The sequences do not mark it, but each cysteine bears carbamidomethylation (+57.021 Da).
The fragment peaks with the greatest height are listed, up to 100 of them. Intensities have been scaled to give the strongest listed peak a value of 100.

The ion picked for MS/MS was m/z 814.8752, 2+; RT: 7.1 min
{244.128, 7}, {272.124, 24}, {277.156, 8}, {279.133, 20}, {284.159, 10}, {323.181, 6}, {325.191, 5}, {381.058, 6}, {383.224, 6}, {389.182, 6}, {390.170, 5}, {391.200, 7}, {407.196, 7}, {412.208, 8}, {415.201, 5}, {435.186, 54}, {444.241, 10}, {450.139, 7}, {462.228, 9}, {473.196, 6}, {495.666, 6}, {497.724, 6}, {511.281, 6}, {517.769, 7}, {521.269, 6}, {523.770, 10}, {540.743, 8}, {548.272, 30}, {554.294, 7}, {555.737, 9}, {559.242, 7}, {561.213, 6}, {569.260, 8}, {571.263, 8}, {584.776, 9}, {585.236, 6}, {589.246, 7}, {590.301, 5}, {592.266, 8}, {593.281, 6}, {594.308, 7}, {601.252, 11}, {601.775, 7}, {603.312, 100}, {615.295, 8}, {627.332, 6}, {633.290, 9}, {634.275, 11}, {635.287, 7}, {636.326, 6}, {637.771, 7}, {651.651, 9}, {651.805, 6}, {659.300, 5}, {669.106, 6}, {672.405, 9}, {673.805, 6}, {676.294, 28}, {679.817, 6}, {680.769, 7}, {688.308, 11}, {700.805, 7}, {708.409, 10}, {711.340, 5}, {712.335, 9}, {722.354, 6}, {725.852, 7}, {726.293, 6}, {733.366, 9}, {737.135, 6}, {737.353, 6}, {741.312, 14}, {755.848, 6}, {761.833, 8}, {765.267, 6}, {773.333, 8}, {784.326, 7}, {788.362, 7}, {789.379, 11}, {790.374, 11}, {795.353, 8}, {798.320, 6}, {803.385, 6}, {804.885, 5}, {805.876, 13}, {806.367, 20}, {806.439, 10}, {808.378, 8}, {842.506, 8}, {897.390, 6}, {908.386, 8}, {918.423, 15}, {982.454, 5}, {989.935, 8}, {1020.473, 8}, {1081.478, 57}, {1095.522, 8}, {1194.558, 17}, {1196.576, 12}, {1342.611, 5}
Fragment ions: 676.294 -> y6; 789.379 -> y7; 918.423 -> y8; 1081.478 -> y9; 1194.558 -> y10; 272.124 -> b3; 435.186 -> b4; 548.272 -> b5; 711.340 -> b6; 415.201 -> y4-17; 244.128 -> a3; 407.196 -> a4; 805.876 -> precursor-18(2+); 806.367 -> precursor-17(2+); 569.260 -> internal-YIYE
Call: DGVYIYEIDENGNK (prob. 0.90)
Modifications: none | Calculated mass: 1627.7366 Da | Precursor error: -0.5 ppm | Bonds covered: 6 of 13 | Protein match: Lipoprotein (Cthe_1828, A3DGH0)

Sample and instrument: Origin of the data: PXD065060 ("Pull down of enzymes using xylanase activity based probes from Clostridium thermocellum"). The sample was obtained from Acetivibrio thermocellus DSM 2360. Activity-based probe pull-down of xylanases from Clostridium thermocellum secretome grown on cellobiose. Secretomes were reacted with biotinylated probes 1-6-Bio or DMSO control, enriched on streptavidin beads and analysed by quantitative proteomics. The proteins had been digested by trypsin. The peptides were measured on timsTOF HT.